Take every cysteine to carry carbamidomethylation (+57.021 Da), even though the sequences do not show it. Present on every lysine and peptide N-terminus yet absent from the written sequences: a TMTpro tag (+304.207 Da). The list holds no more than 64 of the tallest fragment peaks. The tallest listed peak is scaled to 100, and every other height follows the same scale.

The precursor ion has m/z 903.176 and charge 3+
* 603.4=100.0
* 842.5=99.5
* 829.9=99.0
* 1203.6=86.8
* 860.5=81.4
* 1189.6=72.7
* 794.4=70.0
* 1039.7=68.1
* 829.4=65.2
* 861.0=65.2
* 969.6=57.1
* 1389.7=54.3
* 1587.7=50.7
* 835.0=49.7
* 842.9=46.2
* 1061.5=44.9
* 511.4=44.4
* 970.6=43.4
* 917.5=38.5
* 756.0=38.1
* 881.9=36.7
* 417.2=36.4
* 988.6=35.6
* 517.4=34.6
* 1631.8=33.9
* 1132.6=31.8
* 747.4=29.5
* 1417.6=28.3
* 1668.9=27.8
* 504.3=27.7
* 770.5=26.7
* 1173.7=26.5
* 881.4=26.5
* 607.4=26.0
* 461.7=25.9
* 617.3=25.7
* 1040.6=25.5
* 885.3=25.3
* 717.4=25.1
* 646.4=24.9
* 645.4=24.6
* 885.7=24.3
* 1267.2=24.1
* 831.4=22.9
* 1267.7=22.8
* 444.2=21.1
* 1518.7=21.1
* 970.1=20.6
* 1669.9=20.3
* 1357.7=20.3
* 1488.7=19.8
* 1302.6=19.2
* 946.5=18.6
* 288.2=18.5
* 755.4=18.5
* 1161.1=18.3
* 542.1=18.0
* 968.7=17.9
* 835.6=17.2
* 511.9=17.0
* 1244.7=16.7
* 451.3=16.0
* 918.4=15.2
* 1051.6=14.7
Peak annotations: y4 = 444.2; y5 = 607.4; y6 = 770.5; y7 = 917.5; y8 = 988.6; y10 = 1173.7; y11 = 1244.7; y12 = 1357.7; y15 = 1668.9; y15++ = 835.0; b2 = 517.4; b8 = 1039.7; b15++ = 860.5; b17++ = 969.6; b19++ = 1132.6; b20++ = 1161.1; b22++ = 1267.2; y7 13C = 918.4; b8 13C = 1040.6; y15 13C = 1669.9
Best candidate: VLPAGPTVPDVIANAAFYYGLVR
Chance of being right: 90%
Alternatives: n/a
Modified residues: only the fixed ones; Chemical formula: C122[13C]7H200N28[15N]2O33; Explained intensity: 29%; Cleavages seen: 12 of 22; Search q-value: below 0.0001; Protein match: Glutamate--cysteine ligase (KY5_1104c, A0A291Q3E0); Location: 337-359; Neutral mass: 2706.506 Da; Order not fixed by the main ion series: V1-L2, P3-V8, P9-V11, N14-A15, L21-V22

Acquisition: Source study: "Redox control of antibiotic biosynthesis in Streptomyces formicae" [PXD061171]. Source organism: Streptomyces formicae. Conditions of this sample: material: whole-cell biomass; medium: SFM agar; time: 5 days growth. Proteolysis: trypsin. Which instrument and fragmentation? Orbitrap Eclipse and CID. Low-resolution MS/MS; allow 0.5 m/z on fragment masses.